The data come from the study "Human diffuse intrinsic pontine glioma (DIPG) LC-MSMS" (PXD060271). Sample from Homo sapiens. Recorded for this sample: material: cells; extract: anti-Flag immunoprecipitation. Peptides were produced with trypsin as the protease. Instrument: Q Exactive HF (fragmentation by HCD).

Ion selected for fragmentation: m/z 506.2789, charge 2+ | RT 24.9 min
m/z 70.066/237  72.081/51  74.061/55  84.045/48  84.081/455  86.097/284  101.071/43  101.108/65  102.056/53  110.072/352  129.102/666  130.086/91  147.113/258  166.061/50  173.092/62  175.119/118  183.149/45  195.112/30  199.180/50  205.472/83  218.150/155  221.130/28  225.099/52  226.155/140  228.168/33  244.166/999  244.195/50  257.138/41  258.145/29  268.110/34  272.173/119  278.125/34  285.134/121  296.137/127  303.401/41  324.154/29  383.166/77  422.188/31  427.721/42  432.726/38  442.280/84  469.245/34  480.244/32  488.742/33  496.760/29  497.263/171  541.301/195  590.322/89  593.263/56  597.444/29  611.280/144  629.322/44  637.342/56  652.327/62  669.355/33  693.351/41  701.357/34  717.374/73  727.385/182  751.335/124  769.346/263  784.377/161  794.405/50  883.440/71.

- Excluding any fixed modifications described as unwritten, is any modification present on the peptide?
  No, nothing to report.

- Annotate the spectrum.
  70.07 (immonium P), 72.08 (immonium V), 84.05 (immonium E-H2O), 84.08 (immonium K-NH3), 101.07 (immonium Q), 101.11 (a1), 102.06 (immonium E), 129.10 (y1-H2O), 130.09 (y1-NH3), 147.11 (y1), 218.15 (y2), 228.17 (b2), 324.15 (internal-PPE), 497.26 (p-H2O^2), 541.30 (y5), 652.33 (y6-NH3), 669.36 (y6), 784.38 (y7), 794.41 (b7), 883.44 (y8)

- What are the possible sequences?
  - KVDQPPEAK: 99%

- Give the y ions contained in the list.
  y1, y2, y5, y6, y7 and y8.